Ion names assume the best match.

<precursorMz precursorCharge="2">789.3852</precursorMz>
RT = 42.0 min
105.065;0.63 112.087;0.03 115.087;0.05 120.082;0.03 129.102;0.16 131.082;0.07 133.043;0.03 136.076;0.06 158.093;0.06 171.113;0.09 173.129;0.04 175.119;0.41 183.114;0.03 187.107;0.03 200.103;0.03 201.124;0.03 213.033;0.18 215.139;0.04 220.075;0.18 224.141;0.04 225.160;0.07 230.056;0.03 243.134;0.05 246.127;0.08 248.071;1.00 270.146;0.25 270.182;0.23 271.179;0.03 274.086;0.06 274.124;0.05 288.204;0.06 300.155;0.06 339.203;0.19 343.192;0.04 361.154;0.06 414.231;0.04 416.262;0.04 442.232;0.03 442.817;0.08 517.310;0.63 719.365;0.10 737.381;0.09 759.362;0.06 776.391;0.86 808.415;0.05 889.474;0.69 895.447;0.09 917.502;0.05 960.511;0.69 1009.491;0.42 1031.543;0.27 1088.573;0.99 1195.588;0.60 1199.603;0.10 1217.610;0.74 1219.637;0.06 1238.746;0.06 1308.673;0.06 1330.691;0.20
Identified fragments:
175.119 y1
288.204 y2
416.262 y3
517.310 y4
719.365 y6
776.391 y7
889.474 y8
960.511 y9
1031.543 y10
1088.573 y11
1217.610 y12
1330.691 y13
248.071 b2
361.154 b3
158.093 y1-NH3
271.179 y2-NH3
759.362 y7-NH3
1199.603 y12-H2O
230.056 b2-H2O
220.075 a2
200.103 int(GAA)
215.139 int(IE-CO)
243.134 int(IE)
246.127 int(C(cam)I-CO)
274.124 int(C(cam)I)
300.155 int(IEG)
112.087 Imm-R-NH3
133.043 Imm-C(cam)
Top candidate: SC(cam)IEGAALGSDTQLR
Conf.: near certain
Mods: carbamidomethylation on C2 | Monoisotopic mass: 1576.7515 Da | Mass error: +2.7 ppm | Backbone bonds with an ion: 12 of 14 | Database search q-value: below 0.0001 | Protein match: Peptidase M16 (FUT82_13050, A0A0B7GR12) | Measured neutral mass: 1576.756 Da | Residues whose order the peaks leave open: S1-C2, S10-D11
Probably co-isolated: IGVISVNSATSSTVSR, 2+, precursor 789.43. Ions: b2 171.113, b3 270.182, y7 737.381, y8 808.415, y9 895.447, y10 1009.491, y12 1195.588, y13 1308.673

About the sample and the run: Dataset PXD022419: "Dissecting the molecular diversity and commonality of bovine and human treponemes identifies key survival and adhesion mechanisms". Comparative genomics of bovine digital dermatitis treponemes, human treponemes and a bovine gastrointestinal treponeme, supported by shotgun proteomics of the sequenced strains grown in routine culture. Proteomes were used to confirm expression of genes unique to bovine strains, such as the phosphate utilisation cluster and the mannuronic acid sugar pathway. Conditions of this sample: material: cell pellet. Digestion enzyme: trypsin. Spectrometer: Q Exactive.